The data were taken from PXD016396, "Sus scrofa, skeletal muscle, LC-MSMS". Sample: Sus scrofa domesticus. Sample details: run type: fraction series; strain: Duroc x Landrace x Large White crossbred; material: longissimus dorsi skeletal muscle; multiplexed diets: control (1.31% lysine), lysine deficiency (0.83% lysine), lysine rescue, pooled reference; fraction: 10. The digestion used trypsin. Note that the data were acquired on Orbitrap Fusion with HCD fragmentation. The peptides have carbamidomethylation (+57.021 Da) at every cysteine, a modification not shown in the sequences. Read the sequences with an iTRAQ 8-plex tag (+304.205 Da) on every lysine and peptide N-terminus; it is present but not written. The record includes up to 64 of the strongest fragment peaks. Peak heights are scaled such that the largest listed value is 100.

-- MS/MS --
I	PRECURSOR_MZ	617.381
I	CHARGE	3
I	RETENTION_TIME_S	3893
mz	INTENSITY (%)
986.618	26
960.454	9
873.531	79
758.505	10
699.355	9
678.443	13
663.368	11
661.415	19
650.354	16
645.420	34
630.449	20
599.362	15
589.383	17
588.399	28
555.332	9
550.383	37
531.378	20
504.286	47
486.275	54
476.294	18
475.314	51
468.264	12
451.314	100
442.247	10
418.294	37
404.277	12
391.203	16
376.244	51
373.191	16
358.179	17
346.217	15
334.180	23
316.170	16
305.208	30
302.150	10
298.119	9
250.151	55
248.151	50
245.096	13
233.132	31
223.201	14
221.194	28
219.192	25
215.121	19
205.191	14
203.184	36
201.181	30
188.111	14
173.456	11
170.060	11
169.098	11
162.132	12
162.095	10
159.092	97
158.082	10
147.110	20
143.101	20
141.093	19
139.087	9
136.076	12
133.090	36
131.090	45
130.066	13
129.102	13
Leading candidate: AVLGLDLWQVK - confident, 99%
Bond coverage: 10 of 10 | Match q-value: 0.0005 | Source protein: Calreticulin (CALR, P28491) | Position in protein: 312-322 | Protein's organism: Sus scrofa | Cleavage: one end was not made by the enzyme | Order not shown by the fragments: none
Fragment assignments: Imm-W 159.092; b1 376.244; y1 451.314; b2 475.314; y2 550.383; b3 588.399; b4 645.420; y3-NH3 661.415; y3 678.443; b5 758.505; b6 873.531; b7 986.618